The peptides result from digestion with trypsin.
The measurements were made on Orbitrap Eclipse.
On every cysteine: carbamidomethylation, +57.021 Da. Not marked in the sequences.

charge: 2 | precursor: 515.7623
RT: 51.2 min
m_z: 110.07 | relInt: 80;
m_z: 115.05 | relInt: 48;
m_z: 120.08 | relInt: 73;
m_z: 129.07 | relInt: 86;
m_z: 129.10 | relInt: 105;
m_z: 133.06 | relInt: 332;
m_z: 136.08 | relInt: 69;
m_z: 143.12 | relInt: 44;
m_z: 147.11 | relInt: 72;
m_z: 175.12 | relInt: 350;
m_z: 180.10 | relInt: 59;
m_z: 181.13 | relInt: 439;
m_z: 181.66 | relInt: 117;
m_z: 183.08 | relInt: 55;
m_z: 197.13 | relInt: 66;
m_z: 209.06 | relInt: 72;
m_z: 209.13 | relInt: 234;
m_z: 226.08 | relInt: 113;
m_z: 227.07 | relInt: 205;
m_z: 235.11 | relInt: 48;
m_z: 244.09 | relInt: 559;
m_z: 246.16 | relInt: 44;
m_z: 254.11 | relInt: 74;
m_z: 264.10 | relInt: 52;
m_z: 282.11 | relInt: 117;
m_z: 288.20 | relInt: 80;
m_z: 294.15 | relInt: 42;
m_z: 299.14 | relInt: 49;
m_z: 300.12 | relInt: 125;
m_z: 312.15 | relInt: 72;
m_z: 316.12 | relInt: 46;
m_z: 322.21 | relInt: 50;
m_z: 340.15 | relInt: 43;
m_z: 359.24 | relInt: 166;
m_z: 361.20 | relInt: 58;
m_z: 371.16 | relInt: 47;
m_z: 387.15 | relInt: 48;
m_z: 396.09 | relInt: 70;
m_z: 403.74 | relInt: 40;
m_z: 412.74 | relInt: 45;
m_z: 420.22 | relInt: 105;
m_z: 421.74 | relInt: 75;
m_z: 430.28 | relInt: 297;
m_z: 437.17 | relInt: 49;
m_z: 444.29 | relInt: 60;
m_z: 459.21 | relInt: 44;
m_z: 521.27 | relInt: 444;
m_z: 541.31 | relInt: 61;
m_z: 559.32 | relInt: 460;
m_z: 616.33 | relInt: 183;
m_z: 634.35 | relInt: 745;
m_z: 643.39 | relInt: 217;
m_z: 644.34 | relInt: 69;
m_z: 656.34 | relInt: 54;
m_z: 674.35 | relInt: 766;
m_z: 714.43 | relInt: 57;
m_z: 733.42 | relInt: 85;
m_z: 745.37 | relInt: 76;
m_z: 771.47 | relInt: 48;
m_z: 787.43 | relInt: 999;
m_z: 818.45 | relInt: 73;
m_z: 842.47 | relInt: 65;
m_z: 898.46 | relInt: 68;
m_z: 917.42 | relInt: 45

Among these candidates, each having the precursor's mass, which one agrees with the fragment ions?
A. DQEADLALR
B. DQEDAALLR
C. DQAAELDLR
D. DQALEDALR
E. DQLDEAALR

Select E (DQLDEAALR).

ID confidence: confident
Marked peaks: 175.12 = y1+, 288.20 = y2+, 359.24 = y3+, 430.28 = y4+, 559.32 = y5+, 674.35 = y6+, 787.43 = y7+, 244.09 = b2+, 541.31 = y5-H2O+, 656.34 = y6-H2O+, 898.46 = y8-NH3+, 226.08 = b2-H2O+, 227.07 = b2-NH3+, 340.15 = b3-NH3+, 316.12 = int(DEA), 387.15 = int(DEAA)